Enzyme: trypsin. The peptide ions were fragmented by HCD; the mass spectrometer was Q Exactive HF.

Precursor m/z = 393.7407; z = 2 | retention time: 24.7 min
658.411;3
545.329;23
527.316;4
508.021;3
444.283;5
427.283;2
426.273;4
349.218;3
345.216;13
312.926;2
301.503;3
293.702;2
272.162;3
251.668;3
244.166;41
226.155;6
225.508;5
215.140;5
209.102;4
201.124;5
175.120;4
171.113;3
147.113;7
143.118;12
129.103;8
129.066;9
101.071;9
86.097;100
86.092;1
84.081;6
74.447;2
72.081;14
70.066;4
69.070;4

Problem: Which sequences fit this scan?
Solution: AGITVTPK (high)

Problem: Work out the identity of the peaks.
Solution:
  70.066 immonium P
  72.081 immonium V
  84.081 immonium K-NH3
  86.097 immonium L/I
  101.071 a2
  129.066 b2
  129.103 y1-H2O
  143.118 GI-CO internal
  147.113 y1
  171.113 GI internal
  201.124 TV internal
  215.140 IT internal
  226.155 y2-H2O
  244.166 y2
  272.162 GIT internal
  345.216 y3
  349.218 y7-H2O^2
  426.273 y4-H2O
  444.283 y4
  527.316 y5-H2O
  545.329 y5
  658.411 y6

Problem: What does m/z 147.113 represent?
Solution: m/z 147.113 is y1: the last residue (K), charge 1+.

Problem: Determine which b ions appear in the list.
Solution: b2.

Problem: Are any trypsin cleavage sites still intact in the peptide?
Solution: No missed cleavages.

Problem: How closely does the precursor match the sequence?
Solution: By calculation the m/z is 393.7396, which means an error of +2.7 ppm.